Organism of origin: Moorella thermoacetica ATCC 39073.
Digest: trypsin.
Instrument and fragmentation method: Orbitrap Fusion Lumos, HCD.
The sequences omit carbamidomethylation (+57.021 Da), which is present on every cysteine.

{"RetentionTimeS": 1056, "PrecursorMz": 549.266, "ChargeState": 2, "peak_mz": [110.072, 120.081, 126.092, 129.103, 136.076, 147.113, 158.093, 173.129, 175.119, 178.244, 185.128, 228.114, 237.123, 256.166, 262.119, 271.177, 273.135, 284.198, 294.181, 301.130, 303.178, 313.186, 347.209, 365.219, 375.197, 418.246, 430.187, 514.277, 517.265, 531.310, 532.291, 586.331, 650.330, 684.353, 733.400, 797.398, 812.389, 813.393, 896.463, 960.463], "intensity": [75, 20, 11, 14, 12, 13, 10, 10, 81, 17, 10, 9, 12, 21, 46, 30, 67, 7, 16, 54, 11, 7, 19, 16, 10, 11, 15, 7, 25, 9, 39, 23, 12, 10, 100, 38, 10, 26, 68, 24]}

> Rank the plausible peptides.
{"HYFGM(ox)TVAR": "99%"}

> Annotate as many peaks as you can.
175.119 y1; 650.330 y6; 797.398 y7; 960.463 y8; 301.130 b2; 158.093 y1-NH3; 586.331 y6-CH4SO; 733.400 y7-CH4SO; 896.463 y8-CH4SO; 430.187 b3-H2O; 273.135 a2; 517.265 precursor-CH4SO 2+; 110.072 H immonium; 120.081 F immonium; 136.076 Y immonium

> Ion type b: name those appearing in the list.
b2.

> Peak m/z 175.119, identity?
That's y1 at m/z 175.119, in other words the last residue (R), charge 1+.

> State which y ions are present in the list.
y1, y6, y7 and y8.

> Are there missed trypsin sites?
None present.